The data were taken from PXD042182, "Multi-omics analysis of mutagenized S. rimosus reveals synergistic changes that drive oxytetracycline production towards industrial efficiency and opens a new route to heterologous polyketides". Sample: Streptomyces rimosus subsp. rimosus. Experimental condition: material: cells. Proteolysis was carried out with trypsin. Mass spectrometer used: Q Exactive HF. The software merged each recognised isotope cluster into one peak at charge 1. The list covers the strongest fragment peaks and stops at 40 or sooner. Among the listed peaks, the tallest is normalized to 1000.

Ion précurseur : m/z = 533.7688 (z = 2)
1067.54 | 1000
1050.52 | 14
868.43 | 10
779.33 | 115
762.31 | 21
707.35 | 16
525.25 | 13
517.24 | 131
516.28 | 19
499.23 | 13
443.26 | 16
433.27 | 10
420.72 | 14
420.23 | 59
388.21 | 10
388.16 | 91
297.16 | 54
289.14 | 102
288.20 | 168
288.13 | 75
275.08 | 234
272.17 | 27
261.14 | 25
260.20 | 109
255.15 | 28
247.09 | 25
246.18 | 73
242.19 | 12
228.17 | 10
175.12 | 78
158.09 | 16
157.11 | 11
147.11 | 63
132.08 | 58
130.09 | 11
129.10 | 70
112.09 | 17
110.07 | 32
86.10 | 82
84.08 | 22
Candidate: TPADADIAHR (35%); or RYTENDLR (10%)
Fragment matches (best match): Imm-L/I = 86.10, Imm-H = 110.07, Imm-R-NH3 = 112.09, y1-H2O = 157.11, y1-NH3 = 158.09, y1 = 175.12, y5-H2O(2+) = 297.16, p-NH3(2+) = 525.25, y8 = 868.43